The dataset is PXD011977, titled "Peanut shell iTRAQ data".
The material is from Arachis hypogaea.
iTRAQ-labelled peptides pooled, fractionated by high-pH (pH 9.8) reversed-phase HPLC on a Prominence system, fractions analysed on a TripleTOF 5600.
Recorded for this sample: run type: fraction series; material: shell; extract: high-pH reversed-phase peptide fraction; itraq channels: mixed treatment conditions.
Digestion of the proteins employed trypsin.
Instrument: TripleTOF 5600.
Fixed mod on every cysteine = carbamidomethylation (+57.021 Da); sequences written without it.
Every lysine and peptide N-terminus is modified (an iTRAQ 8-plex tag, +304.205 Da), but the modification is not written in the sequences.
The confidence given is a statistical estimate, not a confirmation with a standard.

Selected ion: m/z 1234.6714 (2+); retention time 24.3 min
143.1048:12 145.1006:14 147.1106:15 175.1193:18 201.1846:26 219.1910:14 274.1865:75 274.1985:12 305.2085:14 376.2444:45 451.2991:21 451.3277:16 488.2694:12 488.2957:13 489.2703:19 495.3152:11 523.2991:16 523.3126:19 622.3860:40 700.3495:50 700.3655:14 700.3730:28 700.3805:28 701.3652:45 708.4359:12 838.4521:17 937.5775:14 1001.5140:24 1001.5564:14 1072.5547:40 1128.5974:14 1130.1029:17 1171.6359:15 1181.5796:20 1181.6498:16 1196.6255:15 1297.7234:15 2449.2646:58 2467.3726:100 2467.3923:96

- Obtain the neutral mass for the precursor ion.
  2467.328 Da. Working: subtract the proton mass 1.00728 from the m/z, then multiply by 2.

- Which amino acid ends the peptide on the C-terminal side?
  Lysine, i.e. K.

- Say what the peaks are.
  [(708.4359, "y4"), (1196.6255, "y10"), (376.2444, "b1"), (523.3126, "b2"), (622.3860, "b3"), (838.4521, "b5"), (1001.5140, "b6"), (1072.5547, "b7"), (1171.6359, "b8"), (495.3152, "a2"), (305.2085, "intact tag")]

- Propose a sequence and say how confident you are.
  AFVSEYAVTGSDAGTGSLK
Estimated probability: 99%

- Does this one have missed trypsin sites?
  No, none.

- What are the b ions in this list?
  b1, b2, b3, b5, b6, b7 and b8.

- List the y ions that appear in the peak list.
  y4 and y10.